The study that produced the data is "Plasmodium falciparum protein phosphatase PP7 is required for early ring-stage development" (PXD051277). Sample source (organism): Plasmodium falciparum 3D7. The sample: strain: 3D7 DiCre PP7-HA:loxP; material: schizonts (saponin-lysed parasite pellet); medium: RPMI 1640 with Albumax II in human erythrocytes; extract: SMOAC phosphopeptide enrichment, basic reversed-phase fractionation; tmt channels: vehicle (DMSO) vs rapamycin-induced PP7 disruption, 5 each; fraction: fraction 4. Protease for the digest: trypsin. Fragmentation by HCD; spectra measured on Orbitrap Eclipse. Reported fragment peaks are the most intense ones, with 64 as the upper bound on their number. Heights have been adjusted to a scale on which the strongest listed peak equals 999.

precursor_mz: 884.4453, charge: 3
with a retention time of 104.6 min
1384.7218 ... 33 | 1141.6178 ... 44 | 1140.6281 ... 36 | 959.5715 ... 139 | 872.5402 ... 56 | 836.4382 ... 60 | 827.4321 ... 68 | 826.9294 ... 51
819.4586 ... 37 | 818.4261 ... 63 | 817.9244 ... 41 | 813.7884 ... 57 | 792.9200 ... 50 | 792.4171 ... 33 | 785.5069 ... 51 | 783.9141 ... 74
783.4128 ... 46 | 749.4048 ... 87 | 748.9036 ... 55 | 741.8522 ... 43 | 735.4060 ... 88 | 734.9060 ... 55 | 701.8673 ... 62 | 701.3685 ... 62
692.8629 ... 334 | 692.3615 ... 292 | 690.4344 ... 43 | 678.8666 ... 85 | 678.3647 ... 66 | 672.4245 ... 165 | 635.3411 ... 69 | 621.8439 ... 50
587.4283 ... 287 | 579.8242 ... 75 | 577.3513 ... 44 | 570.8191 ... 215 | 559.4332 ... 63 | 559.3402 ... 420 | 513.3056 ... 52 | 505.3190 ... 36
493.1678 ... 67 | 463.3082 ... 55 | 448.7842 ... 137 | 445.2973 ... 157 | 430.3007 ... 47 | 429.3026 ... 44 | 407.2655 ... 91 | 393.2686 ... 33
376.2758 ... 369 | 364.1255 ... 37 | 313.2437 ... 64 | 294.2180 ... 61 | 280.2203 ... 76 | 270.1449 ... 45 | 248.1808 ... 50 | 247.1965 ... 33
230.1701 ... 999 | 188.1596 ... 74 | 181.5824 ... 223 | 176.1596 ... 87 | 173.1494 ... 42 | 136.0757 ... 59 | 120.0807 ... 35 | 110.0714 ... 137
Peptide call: (+229.16)-K(+229.16)PET(+79.97)EDENISSLINS(+79.97)K(+229.16) 0.90; else (+229.16)-K(+229.16)PET(+79.97)EDENISS(+79.97)LINSK(+229.16) 0.05
Too few site-determining ions to place the modification firmly.
Modified residues: a TMT 6/10/11-plex tag on the N-terminus, a TMT 6/10/11-plex tag on K1, phosphorylation on T4, phosphorylation on S15 and a TMT 6/10/11-plex tag on K16 | Molecular formula: C99[13C]12H188N23[15N]3O43P2 | Monoisotopic mass: 2650.3112 Da | Share of listed intensity explained: 63% | Species: Plasmodium falciparum
Fragment matches (first sequence): [(230.1701, "whole tag"), (294.2180, "b1^2"), (376.2758, "y1"), (407.2655, "b3^2"), (445.2973, "y2-H3PO4"), (448.7842, "b4-H3PO4^2"), (513.3056, "b5-H3PO4^2"), (559.3402, "y3-H3PO4"), (559.4332, "a1"), (570.8191, "b6-H3PO4^2"), (587.4283, "b1"), (635.3411, "b7-H3PO4^2"), (672.4245, "y4-H3PO4"), (692.3615, "b8-H3PO4^2"), (692.8629, "b8-H3PO4^2 13C"), (748.9036, "b9-H3PO4^2"), (749.4048, "b9-H3PO4^2 13C"), (785.5069, "y5-H3PO4"), (792.4171, "b10-H3PO4^2"), (792.9200, "b10-H3PO4^2 13C"), (872.5402, "y6-H3PO4"), (959.5715, "y7-H3PO4"), (1140.6281, "b6-H3PO4")]